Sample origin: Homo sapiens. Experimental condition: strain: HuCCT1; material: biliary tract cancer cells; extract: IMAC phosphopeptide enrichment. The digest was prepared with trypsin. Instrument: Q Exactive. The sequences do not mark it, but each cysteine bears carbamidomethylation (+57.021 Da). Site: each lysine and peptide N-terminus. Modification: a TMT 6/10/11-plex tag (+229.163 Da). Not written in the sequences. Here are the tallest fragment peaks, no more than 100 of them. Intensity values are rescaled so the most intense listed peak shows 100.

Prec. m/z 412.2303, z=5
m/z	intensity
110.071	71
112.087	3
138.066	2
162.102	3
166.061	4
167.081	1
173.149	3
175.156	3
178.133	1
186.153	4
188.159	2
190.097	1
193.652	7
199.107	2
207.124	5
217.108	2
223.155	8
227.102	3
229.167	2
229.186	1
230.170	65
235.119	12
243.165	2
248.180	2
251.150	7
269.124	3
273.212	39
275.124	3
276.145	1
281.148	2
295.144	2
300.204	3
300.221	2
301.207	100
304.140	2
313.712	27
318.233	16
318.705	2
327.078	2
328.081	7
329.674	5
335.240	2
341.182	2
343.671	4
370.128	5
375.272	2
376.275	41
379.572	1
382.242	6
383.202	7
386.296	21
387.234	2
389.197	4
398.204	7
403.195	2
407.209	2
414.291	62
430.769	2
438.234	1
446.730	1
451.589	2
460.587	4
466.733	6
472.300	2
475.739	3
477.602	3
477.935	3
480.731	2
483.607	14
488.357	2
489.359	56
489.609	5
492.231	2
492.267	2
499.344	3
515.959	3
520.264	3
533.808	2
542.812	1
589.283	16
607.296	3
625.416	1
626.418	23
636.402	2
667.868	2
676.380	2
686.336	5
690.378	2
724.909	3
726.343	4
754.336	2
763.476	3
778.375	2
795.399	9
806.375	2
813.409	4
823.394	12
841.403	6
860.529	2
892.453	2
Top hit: AIPPERHS[Phospho]PHHLK
Reliability: 99%
PTMs: phosphorylation on S8; Theoretical neutral mass: 2056.1137 Da; Explained intensity: 70%; Backbone bonds with an ion: 7 of 12; Source protein: Nuclear receptor corepressor 2 (NCOR2, Q9Y618); Species: Homo sapiens; Precursor neutral mass: 2056.115 Da
Fragment assignments: y1 = 376.275 | y2 = 489.359 | y3 = 626.418 | y3²⁺ = 313.712 | y4 = 763.476 | y4²⁺ = 382.242 | y5 = 860.529 | y5²⁺ = 430.769 | b1 = 301.207 | b2 = 414.291 | y7-H3PO4²⁺ = 533.808 | y9-H3PO4²⁺ = 676.380 | y10-H3PO4²⁺ = 724.909 | y11-H2O²⁺ = 813.409 | a1 = 273.212 | a2 = 386.296 | int(PE-CO) = 199.107 | int(PH-CO) = 207.124 | int(HL-CO) = 223.155 | int(PE) = 227.102 | int(PH) = 235.119 | int(HL) = 251.150 | int(HH) = 275.124 | int(PER) = 383.202 | int(PERH) = 520.264 | imm. H = 110.071 | imm. R-NH3 = 112.087 | tag ion = 230.170